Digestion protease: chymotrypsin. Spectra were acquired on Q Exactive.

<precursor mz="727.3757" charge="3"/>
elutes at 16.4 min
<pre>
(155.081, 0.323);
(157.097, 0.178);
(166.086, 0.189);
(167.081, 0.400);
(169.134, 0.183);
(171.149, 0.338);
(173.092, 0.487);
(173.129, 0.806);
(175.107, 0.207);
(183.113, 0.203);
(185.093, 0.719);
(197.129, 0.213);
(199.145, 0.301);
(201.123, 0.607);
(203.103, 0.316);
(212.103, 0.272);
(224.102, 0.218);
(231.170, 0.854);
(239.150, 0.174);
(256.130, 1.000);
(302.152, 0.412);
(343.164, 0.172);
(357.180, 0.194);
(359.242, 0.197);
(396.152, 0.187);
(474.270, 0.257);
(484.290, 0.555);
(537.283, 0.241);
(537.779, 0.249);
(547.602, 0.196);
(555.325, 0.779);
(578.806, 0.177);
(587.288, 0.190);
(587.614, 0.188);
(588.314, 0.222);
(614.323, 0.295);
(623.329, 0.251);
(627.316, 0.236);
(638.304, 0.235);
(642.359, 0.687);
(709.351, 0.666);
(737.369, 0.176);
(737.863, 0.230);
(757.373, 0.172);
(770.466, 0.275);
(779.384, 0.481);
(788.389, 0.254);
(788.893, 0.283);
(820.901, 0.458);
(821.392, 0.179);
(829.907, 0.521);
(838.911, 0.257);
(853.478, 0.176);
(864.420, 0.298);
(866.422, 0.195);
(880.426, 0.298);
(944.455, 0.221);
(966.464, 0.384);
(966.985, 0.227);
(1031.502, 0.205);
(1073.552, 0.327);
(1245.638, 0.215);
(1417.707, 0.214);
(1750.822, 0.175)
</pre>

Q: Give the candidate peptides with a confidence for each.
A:
1. VREVASKTSDTAGDGTTTATVL (99%)

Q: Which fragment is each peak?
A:
y2	231.17
b2-17	239.15
b4	484.29
b10^2	537.28
b10^2 13C	537.78
b5	555.33
b11-18^2	578.81
b12-18^2	614.32
b12^2	623.33
b6	642.36
b14^2	709.35
b15^2	737.86
b7	770.47
b16-18^2	779.38
b16^2	788.39
b16^2 13C	788.89
b17-18^2	829.91
b17^2	838.91
b8-18	853.48
b18-18^2	880.43
b20-18^2	966.46
b10	1073.55
b12	1245.64
b14	1417.71